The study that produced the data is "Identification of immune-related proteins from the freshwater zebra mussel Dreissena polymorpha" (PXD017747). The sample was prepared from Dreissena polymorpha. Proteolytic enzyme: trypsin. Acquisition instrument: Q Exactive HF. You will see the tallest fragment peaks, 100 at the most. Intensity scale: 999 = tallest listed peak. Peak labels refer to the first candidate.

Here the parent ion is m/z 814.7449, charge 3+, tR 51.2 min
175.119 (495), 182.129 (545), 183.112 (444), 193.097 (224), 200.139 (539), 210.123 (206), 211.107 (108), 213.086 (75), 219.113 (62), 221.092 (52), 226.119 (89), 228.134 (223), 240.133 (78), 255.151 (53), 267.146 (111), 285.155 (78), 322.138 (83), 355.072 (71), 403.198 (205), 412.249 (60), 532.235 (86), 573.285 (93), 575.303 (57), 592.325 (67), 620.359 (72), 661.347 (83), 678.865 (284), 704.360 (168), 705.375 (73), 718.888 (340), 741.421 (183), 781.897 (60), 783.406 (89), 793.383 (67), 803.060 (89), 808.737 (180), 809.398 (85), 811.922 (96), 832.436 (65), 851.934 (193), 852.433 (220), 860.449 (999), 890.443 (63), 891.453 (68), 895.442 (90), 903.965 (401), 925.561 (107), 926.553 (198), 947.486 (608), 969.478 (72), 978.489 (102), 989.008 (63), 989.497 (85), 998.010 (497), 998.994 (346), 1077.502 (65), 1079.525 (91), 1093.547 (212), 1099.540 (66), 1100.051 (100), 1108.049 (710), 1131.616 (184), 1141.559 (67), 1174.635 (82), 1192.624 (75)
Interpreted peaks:
175.119 y1 +R
592.325 y4 +FNR
718.888 y12++
783.406 y13++ +E
811.922 y14++ +G
860.449 y15++ +P
903.965 y16++ +S
947.486 y17++ +S
998.010 y18++ +T
1079.525 y19++ +Y
1108.049 y20++ +G
228.134 b2 +QV
285.155 b3 +G
575.303 y4-NH3
832.436 y6-NH3
1093.547 y8-NH3
1192.624 y9-NH3
851.934 y15-NH3++
895.442 y16-NH3++
989.008 y18-H2O++
989.497 y18-NH3++
1099.540 y20-NH3++
210.123 b2-H2O
211.107 b2-NH3
267.146 b3-H2O
532.235 b5-NH3
200.139 a2
808.737 precursor-H2O+++
193.097 internal GY-CO
221.092 internal GY
322.138 internal GYT
852.433 y15-NH3++ iso1
1100.051 y20-NH3++ iso1
Candidates:
* QVGYTSSPGEGGIVNFKEFNRR [secure]
Modified residues: none
Formula: C107H164N32O34
Calculated monoisotopic mass: 2441.2088 Da
Taxon: Dreissena polymorpha
Precursor neutral mass: 2441.213 Da
Residues the ladder does not order: Q1-V2, G11-E18, F19-R21